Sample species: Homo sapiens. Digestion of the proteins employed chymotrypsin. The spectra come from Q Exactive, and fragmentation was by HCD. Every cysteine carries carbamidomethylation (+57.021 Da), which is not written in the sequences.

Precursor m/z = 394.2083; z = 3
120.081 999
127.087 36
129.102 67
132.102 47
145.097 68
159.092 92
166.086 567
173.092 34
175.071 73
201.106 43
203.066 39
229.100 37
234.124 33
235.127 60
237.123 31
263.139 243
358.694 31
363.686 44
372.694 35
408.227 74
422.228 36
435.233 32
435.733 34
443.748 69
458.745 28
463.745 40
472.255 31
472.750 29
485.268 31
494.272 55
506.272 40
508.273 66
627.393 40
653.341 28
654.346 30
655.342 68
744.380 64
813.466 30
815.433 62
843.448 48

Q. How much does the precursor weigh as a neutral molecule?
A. It comes to 1179.603 Da, via (m/z − 1.00728) × 3.

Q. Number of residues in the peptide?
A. Length: 10 residues.

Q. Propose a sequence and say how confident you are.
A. DSWRKAVTAF, probability 0.99

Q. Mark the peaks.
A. 120.081 = imm(F) | 145.097 = internal-TA-CO | 159.092 = imm(W) | 166.086 = y1 | 173.092 = internal-TA | 175.071 = a2 | 203.066 = b2 | 237.123 = y2 | 363.686 = b6-H2O++ | 372.694 = b6++ | 422.228 = b7++ | 463.745 = b8-H2O++ | 472.750 = b8++ | 508.273 = y5 | 744.380 = b6 | 843.448 = b7

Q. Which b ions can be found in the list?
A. b2, b6, b7 and b8.

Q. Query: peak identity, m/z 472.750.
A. At m/z 472.750: b8++, corresponding to the first 8 residues (DSWRKAVT), charge 2+.

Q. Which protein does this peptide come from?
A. Protein PRRC2B (PRRC2B, Q5JSZ5), residues 1643 to 1652.